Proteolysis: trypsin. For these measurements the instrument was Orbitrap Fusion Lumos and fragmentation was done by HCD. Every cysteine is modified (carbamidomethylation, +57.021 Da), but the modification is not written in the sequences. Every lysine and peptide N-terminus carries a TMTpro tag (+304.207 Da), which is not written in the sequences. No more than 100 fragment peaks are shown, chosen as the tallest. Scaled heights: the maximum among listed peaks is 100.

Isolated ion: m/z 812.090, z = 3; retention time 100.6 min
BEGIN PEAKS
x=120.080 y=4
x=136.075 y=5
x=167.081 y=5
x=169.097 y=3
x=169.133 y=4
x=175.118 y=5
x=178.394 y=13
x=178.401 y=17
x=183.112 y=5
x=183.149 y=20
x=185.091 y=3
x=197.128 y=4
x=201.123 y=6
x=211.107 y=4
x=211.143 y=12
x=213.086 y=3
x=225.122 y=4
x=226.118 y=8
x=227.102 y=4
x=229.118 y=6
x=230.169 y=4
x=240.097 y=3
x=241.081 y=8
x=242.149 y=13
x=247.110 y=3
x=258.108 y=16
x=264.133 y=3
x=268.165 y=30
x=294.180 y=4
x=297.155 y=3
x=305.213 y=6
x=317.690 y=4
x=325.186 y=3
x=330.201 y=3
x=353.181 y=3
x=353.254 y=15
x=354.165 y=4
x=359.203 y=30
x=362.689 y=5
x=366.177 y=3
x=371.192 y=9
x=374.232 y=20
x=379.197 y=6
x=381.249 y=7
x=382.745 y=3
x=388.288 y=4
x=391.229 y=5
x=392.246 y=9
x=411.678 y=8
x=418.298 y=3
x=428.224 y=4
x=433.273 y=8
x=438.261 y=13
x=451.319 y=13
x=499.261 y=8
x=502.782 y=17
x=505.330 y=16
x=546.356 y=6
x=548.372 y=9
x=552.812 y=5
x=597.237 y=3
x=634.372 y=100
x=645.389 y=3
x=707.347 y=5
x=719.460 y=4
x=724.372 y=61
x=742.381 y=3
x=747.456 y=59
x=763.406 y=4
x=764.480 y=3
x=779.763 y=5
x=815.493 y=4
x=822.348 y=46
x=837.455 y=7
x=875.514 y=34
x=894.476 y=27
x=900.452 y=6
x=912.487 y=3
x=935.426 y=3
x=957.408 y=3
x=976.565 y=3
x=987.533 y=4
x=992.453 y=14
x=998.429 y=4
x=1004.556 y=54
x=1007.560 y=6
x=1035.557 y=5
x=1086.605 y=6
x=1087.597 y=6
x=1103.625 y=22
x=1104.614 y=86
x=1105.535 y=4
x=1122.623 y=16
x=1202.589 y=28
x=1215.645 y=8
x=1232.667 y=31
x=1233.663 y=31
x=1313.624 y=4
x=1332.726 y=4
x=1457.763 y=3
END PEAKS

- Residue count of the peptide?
  Number of residues: 19.

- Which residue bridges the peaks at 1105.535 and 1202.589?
  A residue mass of 97.053, that of proline (P), matches the observed gap of 97.054.

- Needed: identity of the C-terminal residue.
  Arginine, written R.

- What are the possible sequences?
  {"SLELQEVEPLGLPQAS[Phospho]PSR": "99%"}

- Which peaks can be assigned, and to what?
  175.118	y1
359.203	y3
597.237	y5
822.348	y7
411.678	y7++
935.426	y8
992.453	y9
1105.535	y10
1202.589	y11
392.246	b1
505.330	b2
634.372	b3
747.456	b4
875.514	b5
1004.556	b6
1103.625	b7
1232.667	b8
428.224	y4-H3PO4
499.261	y5-H3PO4
724.372	y7-H3PO4
362.689	y7-H3PO4++
837.455	y8-H3PO4
894.476	y9-H3PO4
1007.560	y10-H3PO4
1104.614	y11-H3PO4
552.812	y11-H3PO4++
1233.663	y12-H3PO4
1313.624	y12-H2O
1332.726	y13-H3PO4
707.347	y13-NH3++
987.533	b6-NH3
1086.605	b7-NH3
1215.645	b8-NH3
719.460	a4
976.565	a6
167.081	int PS-H2O
183.149	int PL-CO
185.091	int PS
201.123	int EV-CO
211.107	int EV-H2O
211.143	int PL
226.118	int PQ
227.102	int EP
229.118	int EV
240.097	int QE-H2O
242.149	int LQ
258.108	int QE
268.165	int PLG
297.155	int PQA
353.181	int ELQ-H2O
371.192	int ELQ
381.249	int PLGL
305.213	tag ion

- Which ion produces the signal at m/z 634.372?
  The ion observed at m/z 634.372 is b3. It represents the first 3 residues (SLE), charge 1+.

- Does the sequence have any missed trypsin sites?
  Missed cleavages: none.